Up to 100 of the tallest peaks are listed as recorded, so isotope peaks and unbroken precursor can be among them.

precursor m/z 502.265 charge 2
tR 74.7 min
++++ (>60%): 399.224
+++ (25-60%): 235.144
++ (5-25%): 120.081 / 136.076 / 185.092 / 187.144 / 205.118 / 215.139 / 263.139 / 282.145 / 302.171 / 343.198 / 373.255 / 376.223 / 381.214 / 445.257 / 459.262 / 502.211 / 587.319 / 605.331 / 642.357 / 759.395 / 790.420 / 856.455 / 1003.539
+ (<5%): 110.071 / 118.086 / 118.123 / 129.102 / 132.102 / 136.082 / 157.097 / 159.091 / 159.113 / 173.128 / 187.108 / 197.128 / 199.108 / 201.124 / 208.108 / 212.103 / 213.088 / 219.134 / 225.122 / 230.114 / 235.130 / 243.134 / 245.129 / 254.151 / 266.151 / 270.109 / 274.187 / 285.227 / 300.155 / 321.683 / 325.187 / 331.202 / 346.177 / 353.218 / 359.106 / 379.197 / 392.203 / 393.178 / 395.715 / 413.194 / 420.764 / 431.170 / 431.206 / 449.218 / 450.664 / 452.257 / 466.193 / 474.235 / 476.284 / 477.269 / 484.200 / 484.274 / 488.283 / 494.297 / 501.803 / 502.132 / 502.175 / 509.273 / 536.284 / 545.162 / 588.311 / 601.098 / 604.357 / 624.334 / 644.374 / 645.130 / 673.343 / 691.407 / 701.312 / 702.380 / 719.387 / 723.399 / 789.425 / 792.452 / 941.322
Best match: FPDGVDVRV (confidence 90%)
Modifications: none
Formula: C45H70N12O14
Share of listed intensity explained: 11%
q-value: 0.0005
Protein: Lysosomal phospholipase A and acyltransferase (PLA2G15, Q8NCC3)
Position in protein: 107-115
Species: Homo sapiens
Residues the ladder does not order: G4-V5
Ions assigned: y8 856.46, y7 759.40, immonium F 120.08, y3 373.26, y6 644.37, y1 118.09, y4 488.28, y2 274.19, b2 245.13
Apparently also in the isolation window: YVLTQPPSV (2+, m/z 502.28): y2 205.12, b2 263.14, y3 302.17, b3 376.22, y4 399.22, b4 477.27, b5 605.33, b6 702.38

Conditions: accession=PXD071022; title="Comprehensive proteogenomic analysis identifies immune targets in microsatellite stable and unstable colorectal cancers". This sample is of Homo sapiens origin. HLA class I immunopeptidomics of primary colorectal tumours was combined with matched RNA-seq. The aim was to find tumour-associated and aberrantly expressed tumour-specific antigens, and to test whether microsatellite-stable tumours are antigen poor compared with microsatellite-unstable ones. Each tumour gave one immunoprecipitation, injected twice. Sample conditions: material: primary tumor tissue (rectum); clinical group: rectum adenocarcinoma; extract: HLA class I peptides (W6/32 immunoprecipitation). Protease digestion: not performed. Data acquired on Orbitrap Ascend.